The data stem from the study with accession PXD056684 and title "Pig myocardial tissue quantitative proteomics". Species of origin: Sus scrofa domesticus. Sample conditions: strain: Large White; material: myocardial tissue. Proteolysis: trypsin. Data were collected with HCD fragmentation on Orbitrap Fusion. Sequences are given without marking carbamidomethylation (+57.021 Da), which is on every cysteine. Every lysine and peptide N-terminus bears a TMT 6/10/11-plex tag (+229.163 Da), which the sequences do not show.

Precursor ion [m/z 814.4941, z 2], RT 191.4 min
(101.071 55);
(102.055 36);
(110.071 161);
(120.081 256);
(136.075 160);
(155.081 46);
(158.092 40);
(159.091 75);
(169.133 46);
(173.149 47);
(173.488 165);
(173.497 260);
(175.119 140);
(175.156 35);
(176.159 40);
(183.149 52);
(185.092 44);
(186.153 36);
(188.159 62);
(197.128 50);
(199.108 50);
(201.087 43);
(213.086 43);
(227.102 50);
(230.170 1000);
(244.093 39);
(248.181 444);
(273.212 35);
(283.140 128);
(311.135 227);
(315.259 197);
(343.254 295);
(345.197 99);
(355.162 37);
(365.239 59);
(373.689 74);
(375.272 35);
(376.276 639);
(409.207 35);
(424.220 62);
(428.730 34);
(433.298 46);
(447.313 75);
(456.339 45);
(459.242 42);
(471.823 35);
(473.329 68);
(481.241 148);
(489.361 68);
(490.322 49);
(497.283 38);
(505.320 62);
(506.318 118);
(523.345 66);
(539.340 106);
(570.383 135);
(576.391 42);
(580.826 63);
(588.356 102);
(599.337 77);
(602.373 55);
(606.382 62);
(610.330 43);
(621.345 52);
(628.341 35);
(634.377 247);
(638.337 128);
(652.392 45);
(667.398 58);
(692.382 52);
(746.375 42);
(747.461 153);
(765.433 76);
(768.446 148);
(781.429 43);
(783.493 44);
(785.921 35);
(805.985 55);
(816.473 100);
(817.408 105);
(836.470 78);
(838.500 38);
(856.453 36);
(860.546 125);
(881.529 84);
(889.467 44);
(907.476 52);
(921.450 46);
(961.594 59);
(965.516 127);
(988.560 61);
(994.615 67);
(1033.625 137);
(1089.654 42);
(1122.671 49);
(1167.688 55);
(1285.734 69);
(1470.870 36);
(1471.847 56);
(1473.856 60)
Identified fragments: 101.071 [imm Q]; 136.075 [imm Y]; 230.170 [whole tag]; 315.259 [a(1)]; 343.254 [b(1)]; 376.276 [y(1)]; 506.318 [b(2)]; 539.340 [y(2)]; 606.382 [a(3)]; 634.377 [b(3)]; 667.398 [y(3)]; 747.461 [b(4)]; 768.446 [y(4)]; 805.985 [prec-17^2]; 860.546 [b(5)]; 881.529 [y(5)]; 961.594 [b(6)]; 994.615 [y(6)]; 1089.654 [b(7)]; 1122.671 [y(7)]; 1285.734 [y(8)]
Best candidate: LYQLLTQYK
Confidence: 0.99
Elemental formula: C72[13C]8H128N14[15N]2O19
Calculated monoisotopic mass: 1626.9751 Da
Bond coverage: 8 of 8
Order not fixed by the main ion series: none